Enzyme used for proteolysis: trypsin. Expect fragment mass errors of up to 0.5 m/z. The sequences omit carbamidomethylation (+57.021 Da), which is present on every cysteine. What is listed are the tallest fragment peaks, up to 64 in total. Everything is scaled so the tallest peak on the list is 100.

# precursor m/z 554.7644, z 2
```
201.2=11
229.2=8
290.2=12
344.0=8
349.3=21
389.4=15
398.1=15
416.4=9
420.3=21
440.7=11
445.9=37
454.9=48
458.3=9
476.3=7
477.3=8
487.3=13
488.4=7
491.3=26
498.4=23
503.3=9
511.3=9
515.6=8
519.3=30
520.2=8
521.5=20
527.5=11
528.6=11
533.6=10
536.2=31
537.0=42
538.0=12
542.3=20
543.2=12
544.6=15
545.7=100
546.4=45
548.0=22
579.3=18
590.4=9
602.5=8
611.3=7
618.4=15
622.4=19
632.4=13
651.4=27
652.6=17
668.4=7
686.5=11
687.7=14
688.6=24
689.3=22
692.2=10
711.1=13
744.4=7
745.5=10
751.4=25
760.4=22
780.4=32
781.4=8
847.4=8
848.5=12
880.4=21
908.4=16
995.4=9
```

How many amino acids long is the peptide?
A total of 9 residues.

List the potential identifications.
LSQEDFVDR
Match confidence: high

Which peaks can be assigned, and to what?
290.2: y2, 389.4: y3, 536.2: y4, 651.4: y5, 780.4: y6, 908.4: y7, 454.9: y7^2, 995.4: y8, 498.4: y8^2, 201.2: b2, 458.3: b4, 519.3: y4-17, 445.9: y7-18^2, 545.7: precursor-18^2, 520.2: y4-17+i, 781.4: y6+i